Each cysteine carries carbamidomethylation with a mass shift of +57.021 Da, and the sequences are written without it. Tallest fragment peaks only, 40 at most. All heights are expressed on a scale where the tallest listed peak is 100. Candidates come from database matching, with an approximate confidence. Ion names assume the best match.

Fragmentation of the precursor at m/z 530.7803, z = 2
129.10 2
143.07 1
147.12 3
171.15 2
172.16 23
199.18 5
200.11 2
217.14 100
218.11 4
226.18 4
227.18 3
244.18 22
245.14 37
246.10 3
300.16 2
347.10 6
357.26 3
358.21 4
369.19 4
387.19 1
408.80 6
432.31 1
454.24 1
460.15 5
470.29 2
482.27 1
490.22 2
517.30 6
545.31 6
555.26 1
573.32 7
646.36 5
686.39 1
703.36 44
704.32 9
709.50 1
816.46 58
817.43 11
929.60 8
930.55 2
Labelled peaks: 147.12 [y1+]; 244.18 [y2+]; 357.26 [y3+]; 517.30 [y4+]; 646.36 [y5+]; 703.36 [y6+]; 816.46 [y7+]; 408.80 [y7++]; 929.60 [y8+]; 245.14 [b2+]; 358.21 [b3+]; 817.43 [b7+]; 129.10 [y1-H2O+]; 226.18 [y2-H2O+]; 217.14 [a2+]; 930.55 [y8+ isotope]
Best candidate: MLLGECLPK
Estimated probability: 99%
Runners-up: nothing close
PTMs: only the fixed ones
Calculated monoisotopic mass: 1059.5457 Da
Cleavages seen: 8 of 8
Precursor neutral mass: 1059.546 Da
Residues the ladder does not order: none

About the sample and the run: Organisms in this study: Rhizobium sp. Leaf68 and Sphingomonas sp. Leaf257. enzyme=trypsin. Precursors were fragmented using HCD; instrument: Orbitrap Fusion. Fragment tolerance: 0.5 m/z.